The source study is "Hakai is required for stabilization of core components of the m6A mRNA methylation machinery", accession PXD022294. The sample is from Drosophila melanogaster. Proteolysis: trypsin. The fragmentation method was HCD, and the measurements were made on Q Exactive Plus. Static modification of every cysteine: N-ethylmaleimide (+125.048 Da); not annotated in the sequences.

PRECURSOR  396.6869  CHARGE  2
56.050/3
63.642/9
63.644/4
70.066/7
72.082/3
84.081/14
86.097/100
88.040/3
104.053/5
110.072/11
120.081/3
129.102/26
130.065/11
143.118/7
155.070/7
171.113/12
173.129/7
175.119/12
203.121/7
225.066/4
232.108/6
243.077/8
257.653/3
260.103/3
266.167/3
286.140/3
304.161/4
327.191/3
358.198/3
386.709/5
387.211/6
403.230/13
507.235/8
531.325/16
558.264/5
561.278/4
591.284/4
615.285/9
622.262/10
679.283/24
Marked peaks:
175.119: y1
507.235: y4
622.262: y5
679.283: y6
171.113: b2
286.140: b3
558.264: y5-CH4SO
615.285: y6-CH4SO
143.118: a2
86.097: imm(L/I)
88.040: imm(D)
104.053: imm(M)
Possible identities:
* LGDAM(ox)NR (confidence 99%)
Monoisotopic mass: 791.3596 Da | Error: -0.4 ppm | Share of listed intensity explained: 50% | Backbone bonds with an ion: 4 of 6 | Protein match: Intermembrane lipid transfer protein Vps13 (Vps13, A1Z713) | Protein positions: 299-305 | Taxon: Drosophila melanogaster | Observed mass: 791.359 Da | Order not fixed by the main ion series: A4-N6